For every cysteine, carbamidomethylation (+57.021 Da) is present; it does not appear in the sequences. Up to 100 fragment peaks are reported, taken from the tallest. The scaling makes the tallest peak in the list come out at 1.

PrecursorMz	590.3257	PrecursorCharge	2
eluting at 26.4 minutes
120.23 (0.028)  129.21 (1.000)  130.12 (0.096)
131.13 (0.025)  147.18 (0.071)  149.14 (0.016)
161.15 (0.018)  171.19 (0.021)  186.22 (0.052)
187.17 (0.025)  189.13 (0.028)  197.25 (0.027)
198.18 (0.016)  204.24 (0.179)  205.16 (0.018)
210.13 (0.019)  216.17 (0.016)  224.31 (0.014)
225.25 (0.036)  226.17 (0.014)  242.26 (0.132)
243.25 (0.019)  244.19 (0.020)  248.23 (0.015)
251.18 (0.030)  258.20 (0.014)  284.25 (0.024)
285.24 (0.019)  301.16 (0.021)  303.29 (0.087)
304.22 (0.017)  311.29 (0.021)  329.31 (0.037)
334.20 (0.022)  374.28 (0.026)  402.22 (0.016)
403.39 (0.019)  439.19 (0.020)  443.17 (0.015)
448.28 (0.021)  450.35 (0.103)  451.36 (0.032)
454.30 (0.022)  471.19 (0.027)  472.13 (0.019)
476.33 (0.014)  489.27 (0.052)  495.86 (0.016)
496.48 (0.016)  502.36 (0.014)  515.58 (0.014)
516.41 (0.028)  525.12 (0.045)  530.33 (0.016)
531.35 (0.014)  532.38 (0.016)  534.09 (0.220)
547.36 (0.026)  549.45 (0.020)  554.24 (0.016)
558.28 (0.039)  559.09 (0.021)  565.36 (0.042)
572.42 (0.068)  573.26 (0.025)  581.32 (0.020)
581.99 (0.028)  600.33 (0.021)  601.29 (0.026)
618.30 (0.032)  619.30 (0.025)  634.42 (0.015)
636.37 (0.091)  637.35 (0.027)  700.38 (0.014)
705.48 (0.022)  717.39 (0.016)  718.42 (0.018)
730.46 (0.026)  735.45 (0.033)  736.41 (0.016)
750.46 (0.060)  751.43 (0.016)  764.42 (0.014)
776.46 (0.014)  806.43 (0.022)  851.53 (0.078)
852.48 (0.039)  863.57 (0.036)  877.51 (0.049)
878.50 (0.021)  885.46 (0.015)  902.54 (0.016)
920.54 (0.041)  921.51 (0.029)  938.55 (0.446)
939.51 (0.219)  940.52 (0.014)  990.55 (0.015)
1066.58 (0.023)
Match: LKSTNADFVGK
Certainty: 99%
Modifications: none; Theoretical neutral mass: 1178.6295 Da; Share of listed intensity explained: 67%; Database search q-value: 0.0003; Protein's organism: Trypanosoma brucei
Interpreted peaks:
* 120.23 = imm(F)
* 129.21 = y1-H2O
* 147.18 = y1
* 186.22 = y2-H2O
* 204.24 = y2
* 225.25 = b2-NH3
* 242.26 = b2
* 303.29 = y3
* 311.29 = b3-H2O
* 329.31 = b3
* 450.35 = y4
* 451.36 = y4 iso1
* 516.41 = a5
* 534.09 = y10 2+
* 547.36 = y5-H2O
* 565.36 = y5
* 618.30 = y6-H2O
* 636.37 = y6
* 637.35 = y6 iso1
* 730.46 = b7
* 750.46 = y7
* 751.43 = y7 iso1
* 851.53 = y8
* 852.48 = y8 iso1
* 877.51 = b8
* 878.50 = b8 iso1
* 920.54 = y9-H2O
* 938.55 = y9
* 939.51 = y9 iso1
* 1066.58 = y10

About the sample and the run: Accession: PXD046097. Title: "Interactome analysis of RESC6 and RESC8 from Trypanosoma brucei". organism=Trypanosoma brucei. Experimental condition: strain: procyclic form 29-13; material: mitochondrial extract; extract: streptavidin pulldown of biotinylated proteins; genotype: RESC8-TurboID, RESC14 RNAi. Digested with trypsin. Note that the data were acquired on Orbitrap Fusion Lumos with HCD fragmentation. MS2 resolution: low (0.5 m/z tolerance).